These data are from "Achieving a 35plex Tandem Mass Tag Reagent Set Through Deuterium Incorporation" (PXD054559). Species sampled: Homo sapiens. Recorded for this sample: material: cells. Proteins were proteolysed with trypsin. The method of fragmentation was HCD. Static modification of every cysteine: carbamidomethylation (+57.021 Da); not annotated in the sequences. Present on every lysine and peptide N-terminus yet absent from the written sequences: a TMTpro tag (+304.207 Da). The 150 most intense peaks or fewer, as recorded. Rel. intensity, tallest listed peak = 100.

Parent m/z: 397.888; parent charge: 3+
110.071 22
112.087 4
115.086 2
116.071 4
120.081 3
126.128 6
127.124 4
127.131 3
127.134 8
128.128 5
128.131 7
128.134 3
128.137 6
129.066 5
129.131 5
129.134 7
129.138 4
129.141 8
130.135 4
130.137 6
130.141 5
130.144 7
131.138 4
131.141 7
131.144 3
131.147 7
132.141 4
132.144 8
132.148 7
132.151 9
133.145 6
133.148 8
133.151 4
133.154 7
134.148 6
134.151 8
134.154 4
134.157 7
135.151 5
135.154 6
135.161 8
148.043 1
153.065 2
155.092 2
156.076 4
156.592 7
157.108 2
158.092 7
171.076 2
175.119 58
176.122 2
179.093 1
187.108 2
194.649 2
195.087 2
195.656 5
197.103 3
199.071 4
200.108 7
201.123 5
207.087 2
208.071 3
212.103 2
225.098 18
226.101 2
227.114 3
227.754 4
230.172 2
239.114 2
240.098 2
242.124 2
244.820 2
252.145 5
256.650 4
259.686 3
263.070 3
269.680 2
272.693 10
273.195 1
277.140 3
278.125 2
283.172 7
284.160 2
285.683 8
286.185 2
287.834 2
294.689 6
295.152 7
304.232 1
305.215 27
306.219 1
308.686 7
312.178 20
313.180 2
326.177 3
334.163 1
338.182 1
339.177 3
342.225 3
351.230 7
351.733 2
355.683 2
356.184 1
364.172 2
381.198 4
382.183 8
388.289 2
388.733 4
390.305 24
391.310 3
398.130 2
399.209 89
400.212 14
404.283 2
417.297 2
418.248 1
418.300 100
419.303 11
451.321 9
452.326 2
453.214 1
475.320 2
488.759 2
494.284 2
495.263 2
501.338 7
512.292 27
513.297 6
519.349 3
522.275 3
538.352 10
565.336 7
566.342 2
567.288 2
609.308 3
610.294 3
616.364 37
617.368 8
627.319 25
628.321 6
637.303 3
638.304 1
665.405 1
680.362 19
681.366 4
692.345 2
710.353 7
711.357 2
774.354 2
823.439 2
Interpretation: LM[Oxidation]DLSHR [very high]
PTMs: oxidation on M2 | Calculated mass: 1190.6402 Da | Matched intensity: 70% | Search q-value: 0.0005 | From protein: Nucleoporin p54 (NUP54, Q7Z3B4) | Taxon: Homo sapiens
Labelled peaks: imm. H = 110.071 | imm. R-NH3 = 112.087 | tag reporter = 126.128 | tag reporter = 127.124 | tag reporter = 127.131 | tag reporter = 127.134 | tag reporter = 128.128 | tag reporter = 128.131 | tag reporter = 128.134 | tag reporter = 128.137 | tag reporter = 129.131 | tag reporter = 129.134 | tag reporter = 129.138 | tag reporter = 129.141 | tag reporter = 130.135 | tag reporter = 130.137 | tag reporter = 130.141 | tag reporter = 130.144 | tag reporter = 131.138 | tag reporter = 131.141 | tag reporter = 131.144 | tag reporter = 131.147 | tag reporter = 132.141 | tag reporter = 132.144 | tag reporter = 132.148 | tag reporter = 132.151 | tag reporter = 133.145 | tag reporter = 133.148 | tag reporter = 133.151 | tag reporter = 133.154 | tag reporter = 134.148 | tag reporter = 134.151 | tag reporter = 134.154 | tag reporter = 134.157 | tag reporter = 135.151 | tag reporter = 135.154 | tag reporter = 135.161 | y2²⁺ = 156.592 | y1-H2O = 157.108 | y1-NH3 = 158.092 | y1 = 175.119 | y1 isotope = 176.122 | internal SH-CO = 197.103 | y3²⁺ = 200.108 | internal LS = 201.123 | internal SH-H2O = 207.087 | internal SH = 225.098 | internal SH isotope = 226.101 | y4²⁺ = 256.650 | internal M[Oxidation]D = 263.070 | y2-NH3 = 295.152 | tag ion = 305.215 | tag ion isotope = 306.219 | y2 = 312.178 | y2 isotope = 313.180 | internal LSH = 338.182 | y3-H2O = 381.198 | y3-NH3 = 382.183 | a1 = 390.305 | a1 isotope = 391.310 | b1 = 418.300 | b1 isotope = 419.303 | y4-H2O = 494.284 | y4-NH3 = 495.263 | b2-CH4SO = 501.338 | y4 = 512.292 | y4 isotope = 513.297 | b2 = 565.336 | b2 isotope = 566.342 | y5-H2O = 609.308 | y5-NH3 = 610.294 | b3-CH4SO = 616.364 | b3-CH4SO isotope = 617.368 | y5 = 627.319 | y5 isotope = 628.321 | b3 = 680.362 | b3 isotope = 681.366 | y6-CH4SO = 710.353 | y6-CH4SO isotope = 711.357 | y6 = 774.354